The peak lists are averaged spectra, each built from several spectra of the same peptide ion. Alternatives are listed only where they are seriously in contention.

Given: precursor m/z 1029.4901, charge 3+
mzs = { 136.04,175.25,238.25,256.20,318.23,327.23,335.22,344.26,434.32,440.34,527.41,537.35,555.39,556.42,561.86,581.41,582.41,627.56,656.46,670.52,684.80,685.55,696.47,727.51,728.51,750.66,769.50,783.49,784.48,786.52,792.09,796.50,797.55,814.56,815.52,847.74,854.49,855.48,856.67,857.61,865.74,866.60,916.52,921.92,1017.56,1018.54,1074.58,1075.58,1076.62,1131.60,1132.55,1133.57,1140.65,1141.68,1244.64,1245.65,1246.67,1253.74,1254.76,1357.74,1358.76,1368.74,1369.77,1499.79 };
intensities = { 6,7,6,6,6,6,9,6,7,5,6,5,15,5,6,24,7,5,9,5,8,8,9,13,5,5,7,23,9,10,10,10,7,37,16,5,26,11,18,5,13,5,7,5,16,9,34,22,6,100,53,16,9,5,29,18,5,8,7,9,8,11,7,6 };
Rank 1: IRDAAEASPGTALDMTELLGGYASDFVC(+57.02)R
Confidence: near certain, 99%
Modifications: carbamidomethylation on C28; Chemical formula: C131H208N36O46S2; Intensity explained: 82%; Organism: Zea mays
Explained peaks: y1 (175.25); y2-NH3 (318.23); y2 (335.22); y3 (434.32); b5 (527.41); y4 (581.41); y4 M+1 (582.41); b13^2 (627.56); b6 (656.46); b14^2 (684.80); y5 (696.47); b7 (727.51); b7 M+1 (728.51); b15^2 (750.66); y6 (783.49); y6 M+1 (784.48); a8 (786.52); b16-H2O^2 (792.09); b8-H2O (796.50); b8 (814.56); b8 M+1 (815.52); y7 (854.49); y7 M+1 (855.48); b17-H2O^2 (856.67); b17^2 (865.74); b18^2 (921.92); y8 (1017.56); y8 M+1 (1018.54); y9 (1074.58); y9 M+1 (1075.58); y10 (1131.60); y10 M+1 (1132.55); b12 (1140.65); b12 M+1 (1141.68); y11 (1244.64); y11 M+1 (1245.65); b13 or b25^2 (1253.74); y12 (1357.74); y12 M+1 (1358.76); b14 (1368.74); b14 M+1 (1369.77); b15 (1499.79)

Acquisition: Biological source: Zea mays. The method of fragmentation was HCD. Fragment m/z values are accurate only to about 0.5.